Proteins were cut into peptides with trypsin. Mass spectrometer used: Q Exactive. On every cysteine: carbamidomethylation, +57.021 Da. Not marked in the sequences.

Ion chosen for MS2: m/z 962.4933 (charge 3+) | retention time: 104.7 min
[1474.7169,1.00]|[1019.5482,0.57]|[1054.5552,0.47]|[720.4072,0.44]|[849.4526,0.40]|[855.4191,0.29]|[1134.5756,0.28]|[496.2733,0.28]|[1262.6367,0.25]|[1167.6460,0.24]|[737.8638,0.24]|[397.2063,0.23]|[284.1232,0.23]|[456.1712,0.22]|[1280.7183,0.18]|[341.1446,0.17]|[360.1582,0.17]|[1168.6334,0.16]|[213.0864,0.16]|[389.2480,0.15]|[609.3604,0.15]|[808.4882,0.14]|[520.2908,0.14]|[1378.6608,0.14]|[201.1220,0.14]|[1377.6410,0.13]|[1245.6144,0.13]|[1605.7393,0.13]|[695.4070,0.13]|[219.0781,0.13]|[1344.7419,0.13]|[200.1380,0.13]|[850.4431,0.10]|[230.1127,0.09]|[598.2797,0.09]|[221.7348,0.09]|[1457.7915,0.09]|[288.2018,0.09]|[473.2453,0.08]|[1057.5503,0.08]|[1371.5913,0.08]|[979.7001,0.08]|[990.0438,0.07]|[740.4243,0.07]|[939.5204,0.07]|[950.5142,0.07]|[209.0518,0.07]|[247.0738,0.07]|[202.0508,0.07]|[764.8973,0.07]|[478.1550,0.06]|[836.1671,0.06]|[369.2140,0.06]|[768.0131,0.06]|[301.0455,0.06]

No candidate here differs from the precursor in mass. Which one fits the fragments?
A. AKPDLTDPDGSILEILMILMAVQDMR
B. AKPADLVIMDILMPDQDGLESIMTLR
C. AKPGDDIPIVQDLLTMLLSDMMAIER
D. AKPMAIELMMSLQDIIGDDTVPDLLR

Answer: B
Counting the matched b and y ions gives 1 for A, 19 for B, 1 for C and 2 for D.

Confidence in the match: 99%
Fragment ions:
ion	m/z
y2	288.2018
y3	389.2480
y4	520.2908
y6	720.4072
y7	849.4526
y9	1019.5482
y10	1134.5756
y11	1262.6367
y12	1377.6410
y13	1474.7169
y13++	737.8638
y14	1605.7393
b2	200.1380
b7	695.4070
b8	808.4882
b9	939.5204
b10	1054.5552
b11	1167.6460
b12	1280.7183
y11-NH3	1245.6144
int(SI)	201.1220
int(PD)	213.0864
int(MD-CO)	219.0781
int(MD)	247.0738
int(PAD)	284.1232
int(PDQ)	341.1446
int(IMD)	360.1582
int(PADL)	397.2063
int(PDQD)	456.1712
int(PADLV)	496.2733
int(PADLVI)	609.3604